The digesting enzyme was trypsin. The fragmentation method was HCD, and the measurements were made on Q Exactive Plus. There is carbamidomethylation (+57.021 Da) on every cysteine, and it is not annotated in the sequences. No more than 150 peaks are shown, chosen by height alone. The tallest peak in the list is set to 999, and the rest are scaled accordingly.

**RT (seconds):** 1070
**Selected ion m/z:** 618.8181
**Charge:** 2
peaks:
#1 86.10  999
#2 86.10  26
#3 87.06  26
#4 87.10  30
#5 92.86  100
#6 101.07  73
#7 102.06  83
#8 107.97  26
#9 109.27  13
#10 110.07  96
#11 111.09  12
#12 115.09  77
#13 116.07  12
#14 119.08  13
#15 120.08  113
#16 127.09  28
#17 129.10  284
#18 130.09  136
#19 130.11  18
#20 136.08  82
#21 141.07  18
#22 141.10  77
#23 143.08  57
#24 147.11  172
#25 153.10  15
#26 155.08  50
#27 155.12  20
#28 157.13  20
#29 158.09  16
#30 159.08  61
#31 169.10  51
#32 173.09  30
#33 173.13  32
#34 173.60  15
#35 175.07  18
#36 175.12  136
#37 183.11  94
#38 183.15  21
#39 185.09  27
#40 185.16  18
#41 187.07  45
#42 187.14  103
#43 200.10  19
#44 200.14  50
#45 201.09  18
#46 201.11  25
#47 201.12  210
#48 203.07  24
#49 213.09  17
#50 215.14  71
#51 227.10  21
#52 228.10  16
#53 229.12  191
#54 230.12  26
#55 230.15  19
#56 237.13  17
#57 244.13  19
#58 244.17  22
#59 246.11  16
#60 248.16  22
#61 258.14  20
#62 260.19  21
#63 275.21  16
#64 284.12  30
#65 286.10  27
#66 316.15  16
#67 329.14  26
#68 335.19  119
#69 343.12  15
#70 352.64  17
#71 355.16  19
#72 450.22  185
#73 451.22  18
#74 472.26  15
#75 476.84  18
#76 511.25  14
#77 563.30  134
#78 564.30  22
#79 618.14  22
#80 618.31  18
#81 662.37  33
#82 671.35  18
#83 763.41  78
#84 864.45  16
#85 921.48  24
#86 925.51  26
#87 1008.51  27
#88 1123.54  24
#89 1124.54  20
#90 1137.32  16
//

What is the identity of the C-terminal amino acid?
Lysine (K)

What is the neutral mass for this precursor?
Evaluating 2 × (m/z − 1.00728) gives 1235.622 Da.

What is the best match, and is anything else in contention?
IDSGTTVLN(deam)STK
Confidence: 0.99

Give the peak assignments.
immonium L/I (86.10) | immonium L/I isotope (87.10) | y1-H2O (129.10) | y1-NH3 (130.09) | y1-H2O isotope (130.11) | GT-H2O internal (141.07) | y1 (147.11) | GT internal (159.08) | DS-CO internal (175.07) | a2 (201.12) | DS internal (203.07) | SGT-H2O internal (228.10) | b2 (229.12) | y2-H2O (230.15) | SGT internal (246.11) | y2 (248.16) | b3 (316.15) | y3 (335.19) | b4-H2O (355.16) | y4 (450.22) | y4 isotope (451.22) | y5 (563.30) | y5 isotope (564.30) | y6 (662.37) | y7 (763.41) | y8 (864.45) | y9 (921.48) | y10 (1008.51) | y11 (1123.54) | y11 isotope (1124.54)

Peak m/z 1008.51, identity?
The peak at m/z 1008.51 comes from y10, that is, the last 10 residues (SGTTVLNSTK), charge 1+.

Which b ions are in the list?
b2 and b3.

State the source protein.
Elongation factor G (fusA, A0A3G8M7C7, Methylocystis rosea), residues 335 to 346.